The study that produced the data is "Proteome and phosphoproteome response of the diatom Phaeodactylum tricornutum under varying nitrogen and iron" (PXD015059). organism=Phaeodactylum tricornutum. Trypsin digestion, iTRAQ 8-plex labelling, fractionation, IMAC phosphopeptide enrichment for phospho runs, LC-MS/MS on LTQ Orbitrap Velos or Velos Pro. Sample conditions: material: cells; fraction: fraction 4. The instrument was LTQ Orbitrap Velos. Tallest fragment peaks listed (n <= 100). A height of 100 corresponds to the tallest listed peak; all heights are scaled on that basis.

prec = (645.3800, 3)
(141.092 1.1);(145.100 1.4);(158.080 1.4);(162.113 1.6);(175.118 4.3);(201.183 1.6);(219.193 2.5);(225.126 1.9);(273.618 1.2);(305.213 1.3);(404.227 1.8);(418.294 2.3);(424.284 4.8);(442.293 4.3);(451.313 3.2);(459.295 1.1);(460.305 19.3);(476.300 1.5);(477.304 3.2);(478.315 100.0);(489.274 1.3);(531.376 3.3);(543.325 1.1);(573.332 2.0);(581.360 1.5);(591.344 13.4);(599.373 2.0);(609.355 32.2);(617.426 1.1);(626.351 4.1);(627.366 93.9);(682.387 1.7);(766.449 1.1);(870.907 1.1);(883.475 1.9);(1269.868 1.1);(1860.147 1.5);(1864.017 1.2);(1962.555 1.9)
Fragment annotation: none made
Best candidate: unknown
Observed mass: 1933.118 Da